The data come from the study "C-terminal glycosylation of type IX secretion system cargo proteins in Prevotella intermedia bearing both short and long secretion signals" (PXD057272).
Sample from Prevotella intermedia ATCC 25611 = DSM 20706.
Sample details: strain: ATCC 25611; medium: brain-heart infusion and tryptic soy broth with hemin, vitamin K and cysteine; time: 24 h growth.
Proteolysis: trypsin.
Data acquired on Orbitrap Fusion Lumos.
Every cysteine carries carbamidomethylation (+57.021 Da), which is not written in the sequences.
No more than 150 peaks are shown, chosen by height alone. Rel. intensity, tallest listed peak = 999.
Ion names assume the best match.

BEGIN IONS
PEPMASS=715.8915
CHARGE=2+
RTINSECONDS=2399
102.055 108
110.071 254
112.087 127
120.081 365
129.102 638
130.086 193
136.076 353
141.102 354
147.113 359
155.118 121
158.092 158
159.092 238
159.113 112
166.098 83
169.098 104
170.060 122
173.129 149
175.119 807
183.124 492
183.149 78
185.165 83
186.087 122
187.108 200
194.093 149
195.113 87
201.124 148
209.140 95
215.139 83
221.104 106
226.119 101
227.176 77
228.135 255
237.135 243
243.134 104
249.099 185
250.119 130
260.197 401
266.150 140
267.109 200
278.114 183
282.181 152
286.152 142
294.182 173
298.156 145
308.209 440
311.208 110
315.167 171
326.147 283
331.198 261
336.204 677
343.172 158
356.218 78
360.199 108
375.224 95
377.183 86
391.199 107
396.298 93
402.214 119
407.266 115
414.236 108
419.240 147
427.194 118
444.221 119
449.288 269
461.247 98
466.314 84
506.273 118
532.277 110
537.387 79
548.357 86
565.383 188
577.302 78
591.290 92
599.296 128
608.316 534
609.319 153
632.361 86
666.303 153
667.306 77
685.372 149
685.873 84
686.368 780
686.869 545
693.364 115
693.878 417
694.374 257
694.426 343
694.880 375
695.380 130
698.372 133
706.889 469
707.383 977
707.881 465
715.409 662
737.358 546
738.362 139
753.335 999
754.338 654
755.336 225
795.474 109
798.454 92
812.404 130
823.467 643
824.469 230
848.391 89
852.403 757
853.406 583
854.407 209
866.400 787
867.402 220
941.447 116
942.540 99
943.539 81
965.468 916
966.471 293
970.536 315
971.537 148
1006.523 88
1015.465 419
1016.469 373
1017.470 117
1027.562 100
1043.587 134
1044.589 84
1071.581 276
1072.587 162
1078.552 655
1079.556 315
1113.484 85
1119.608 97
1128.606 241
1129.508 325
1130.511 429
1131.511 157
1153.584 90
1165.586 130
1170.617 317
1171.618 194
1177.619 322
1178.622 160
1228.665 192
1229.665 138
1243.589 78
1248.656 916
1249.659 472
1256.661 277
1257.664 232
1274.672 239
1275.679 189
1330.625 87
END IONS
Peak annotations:
175.119	y1 +R
360.199	y3 +GQ
461.247	y4 +T
608.316	y5 +F
737.358	y6 +E
866.400	y7 +E
965.468	y8 +V
1078.552	y9 +L
1177.619	y10 +V
1248.656	y11 +A
183.124	b1 +(+26)-R
466.314	b4 +AVL
565.383	b5 +V
694.426	b6 +E
823.467	b7 +E
970.536	b8 +F
1071.581	b9 +T
1128.606	b10 +G
1256.661	b11 +Q
158.092	y1-NH3
286.152	y2-NH3
343.172	y3-NH3
444.221	y4-NH3
591.290	y5-NH3
848.391	y7-H2O
237.135	b2-NH3
336.204	b3-NH3
449.288	b4-NH3
548.357	b5-NH3
537.387	a5
795.474	a7
942.540	a8
1043.587	a9
1228.665	a11
706.889	precursor-H2O²⁺
707.383	precursor-NH3²⁺
186.087	GQ internal
102.055	imm E
112.087	imm R-NH3
120.081	imm F
609.319	y5 M+1
707.881	precursor-NH3²⁺ M+1
738.362	y6 M+1
824.469	b7 M+1
867.402	y7 M+1
943.539	a8 M+1
966.471	y8 M+1
971.537	b8 M+1
1044.589	a9 M+1
1072.587	b9 M+1
1079.556	y9 M+1
1178.622	y10 M+1
1229.665	a11 M+1
1249.659	y11 M+1
1257.664	b11 M+1
Sequence: (+26)-RAVLVEEFTGQR
P(correct): 90%
Error: +0.5 ppm; Bond coverage: 11 of 11; Measured neutral mass: 1429.768 Da; Order not shown by the fragments: none